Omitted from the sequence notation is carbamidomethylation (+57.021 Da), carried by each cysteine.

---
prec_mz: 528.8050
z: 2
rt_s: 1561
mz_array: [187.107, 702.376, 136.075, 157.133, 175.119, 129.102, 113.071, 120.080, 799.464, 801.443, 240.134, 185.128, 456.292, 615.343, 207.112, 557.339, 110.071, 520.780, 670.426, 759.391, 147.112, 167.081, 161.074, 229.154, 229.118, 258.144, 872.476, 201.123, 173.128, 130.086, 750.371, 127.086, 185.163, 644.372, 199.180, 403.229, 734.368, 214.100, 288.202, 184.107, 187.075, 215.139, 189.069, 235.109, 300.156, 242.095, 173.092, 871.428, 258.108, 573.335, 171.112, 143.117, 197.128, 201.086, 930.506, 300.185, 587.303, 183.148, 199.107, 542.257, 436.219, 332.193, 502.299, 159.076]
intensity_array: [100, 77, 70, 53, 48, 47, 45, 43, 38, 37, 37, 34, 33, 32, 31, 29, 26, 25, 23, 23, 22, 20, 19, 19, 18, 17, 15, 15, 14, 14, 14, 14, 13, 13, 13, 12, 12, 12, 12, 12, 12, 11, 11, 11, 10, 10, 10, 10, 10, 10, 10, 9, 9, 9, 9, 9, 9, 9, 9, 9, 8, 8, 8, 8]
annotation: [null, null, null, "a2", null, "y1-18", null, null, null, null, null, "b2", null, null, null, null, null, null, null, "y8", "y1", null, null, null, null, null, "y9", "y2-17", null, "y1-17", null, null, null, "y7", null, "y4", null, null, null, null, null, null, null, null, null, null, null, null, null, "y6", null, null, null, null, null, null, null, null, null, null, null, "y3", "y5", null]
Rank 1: ALIDAAVANAK (prob. 99%)
Chemical formula: C46H81N13O15 | Precursor mass error: -1.9 ppm | Explained intensity: 20% | Bond coverage: 8 of 10 | Residues the ladder does not order: A1-L2, N9-A10
Another precursor seems to contribute: QMEITPAIR, charge 2, m/z 529.79; its peaks: y1 (175.119); y2 (288.202); y4 (456.292); y5 (557.339); y6 (670.426); y7 (799.464); y8 (930.506)

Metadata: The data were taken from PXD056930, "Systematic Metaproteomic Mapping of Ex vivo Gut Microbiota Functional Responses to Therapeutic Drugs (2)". Sample details: organism: human gut metagenome; material: feces (ex vivo cultured gut microbiota). Proteolytic enzyme: trypsin. Setup: Orbitrap Exploris 480, HCD.